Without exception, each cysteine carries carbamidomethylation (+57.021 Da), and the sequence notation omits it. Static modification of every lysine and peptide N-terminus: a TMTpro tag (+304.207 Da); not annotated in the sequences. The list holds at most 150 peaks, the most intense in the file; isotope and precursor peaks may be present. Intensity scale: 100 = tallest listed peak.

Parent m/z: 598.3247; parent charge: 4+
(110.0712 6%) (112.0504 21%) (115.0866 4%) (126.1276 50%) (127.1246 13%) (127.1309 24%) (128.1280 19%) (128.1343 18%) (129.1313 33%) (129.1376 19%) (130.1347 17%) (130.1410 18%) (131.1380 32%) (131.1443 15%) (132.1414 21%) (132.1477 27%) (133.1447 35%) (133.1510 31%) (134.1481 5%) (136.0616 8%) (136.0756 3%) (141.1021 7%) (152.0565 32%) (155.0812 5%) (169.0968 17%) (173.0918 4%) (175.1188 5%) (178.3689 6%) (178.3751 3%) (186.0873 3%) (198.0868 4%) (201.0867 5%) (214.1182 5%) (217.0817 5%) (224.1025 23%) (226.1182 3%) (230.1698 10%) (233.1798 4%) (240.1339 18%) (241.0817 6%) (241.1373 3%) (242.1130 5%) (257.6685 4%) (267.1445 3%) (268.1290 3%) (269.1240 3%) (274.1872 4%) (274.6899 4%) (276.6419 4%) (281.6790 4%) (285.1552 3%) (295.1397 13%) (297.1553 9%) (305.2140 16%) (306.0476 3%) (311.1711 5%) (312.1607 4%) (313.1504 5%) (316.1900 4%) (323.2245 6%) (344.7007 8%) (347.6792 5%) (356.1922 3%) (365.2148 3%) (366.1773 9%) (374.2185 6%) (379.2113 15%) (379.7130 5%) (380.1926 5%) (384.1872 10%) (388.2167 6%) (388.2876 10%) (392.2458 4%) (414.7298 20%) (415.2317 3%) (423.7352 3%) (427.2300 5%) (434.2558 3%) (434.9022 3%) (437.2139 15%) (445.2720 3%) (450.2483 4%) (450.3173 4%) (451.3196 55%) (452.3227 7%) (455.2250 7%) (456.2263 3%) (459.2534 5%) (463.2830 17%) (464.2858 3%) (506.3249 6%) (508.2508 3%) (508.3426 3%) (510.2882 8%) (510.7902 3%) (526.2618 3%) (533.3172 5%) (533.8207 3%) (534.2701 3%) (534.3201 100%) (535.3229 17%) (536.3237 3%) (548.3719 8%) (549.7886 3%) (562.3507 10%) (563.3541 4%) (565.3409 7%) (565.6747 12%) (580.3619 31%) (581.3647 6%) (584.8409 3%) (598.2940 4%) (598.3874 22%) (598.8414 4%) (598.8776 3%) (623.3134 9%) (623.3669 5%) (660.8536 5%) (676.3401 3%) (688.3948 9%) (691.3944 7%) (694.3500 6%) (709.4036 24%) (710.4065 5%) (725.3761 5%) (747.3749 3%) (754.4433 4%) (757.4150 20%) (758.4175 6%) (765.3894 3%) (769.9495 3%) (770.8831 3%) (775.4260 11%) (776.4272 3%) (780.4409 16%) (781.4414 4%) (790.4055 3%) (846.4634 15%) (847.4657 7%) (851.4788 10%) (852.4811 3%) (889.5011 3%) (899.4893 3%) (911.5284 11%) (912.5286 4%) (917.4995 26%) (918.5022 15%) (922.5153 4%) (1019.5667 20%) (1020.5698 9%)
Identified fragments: y1 +K = 451.3196 | y2 +E = 580.3619 | y3 +E = 709.4036 | y4 +A = 780.4409 | y5 +A = 851.4788 | y6 +A = 922.5153 | y7 +P = 1019.5667 | y7(2+) = 510.2882 | b1 +S = 392.2458 | b2 +A = 463.2830 | b3 +A = 534.3201 | b5 +PG = 688.3948 | b6 +S = 775.4260 | b7 +A = 846.4634 | b8 +A = 917.4995 | y2-H2O = 562.3507 | y2-H2O(2+) = 281.6790 | y3-H2O = 691.3944 | b2-H2O = 445.2720 | b6-H2O = 757.4150 | b8-H2O = 899.4893 | a3 = 506.3249 | a8 = 889.5011 | int(AP-CO) = 141.1021 | int(PG) = 155.0812 | int(AP) = 169.0968 | int(AE-CO) = 173.0918 | int(AE) = 201.0867 | int(AAA) = 214.1182 | int(PGS-H2O) = 224.1025 | int(APG) = 226.1182 | int(AAP) = 240.1339 | int(PGS) = 242.1130 | int(AAPG) = 297.1553 | int(AAPA) = 311.1711 | int(APGS) = 313.1504 | int(PGSAA) = 384.1872 | int(PAAGSA) = 455.2250 | whole tag = 305.2140 | reporter ion = 126.1276 | reporter ion = 127.1246 | reporter ion = 127.1309 | reporter ion = 128.1280 | reporter ion = 128.1343 | reporter ion = 129.1313 | reporter ion = 129.1376 | reporter ion = 130.1347 | reporter ion = 130.1410 | reporter ion = 131.1380 | reporter ion = 131.1443 | reporter ion = 132.1414 | reporter ion = 132.1477 | reporter ion = 133.1447 | reporter ion = 133.1510 | reporter ion = 134.1481 | int(AAP) 13C = 241.1373 | y1 13C = 452.3227 | int(PAAGSA) 13C = 456.2263 | b2 13C = 464.2858 | y7(2+) 13C = 510.7902 | b3 13C = 535.3229 | b3 13C2 = 536.3237 | y2-H2O 13C = 563.3541 | y2 13C = 581.3647 | y3 13C = 710.4065 | b6-H2O 13C = 758.4175 | b6 13C = 776.4272 | y4 13C = 781.4414 | b7 13C = 847.4657 | y5 13C = 852.4811 | b8 13C = 918.5022 | y7 13C = 1020.5698
Proposed peptide: SAAPGSAAPAAGSAPAAAEEK
Match confidence: very strong
Could also be: none in contention
Modifications: only the fixed ones; Calculated mass: 2389.2734 Da; Precursor error: -1.6 ppm; Bonds covered: 14 of 20; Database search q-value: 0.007; Observed mass: 2389.270 Da; Specificity: one end was not made by the enzyme; Stretches of unproven order: P4-G5, P9-A14

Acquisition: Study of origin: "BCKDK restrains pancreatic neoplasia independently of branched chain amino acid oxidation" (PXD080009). The sample comes from Mus musculus. Sample conditions: material: pancreas tissue; extract: phosphopeptide enrichment (Fe-NTA). Protein digestion was performed with trypsin. Instrument: Orbitrap Fusion Lumos, HCD.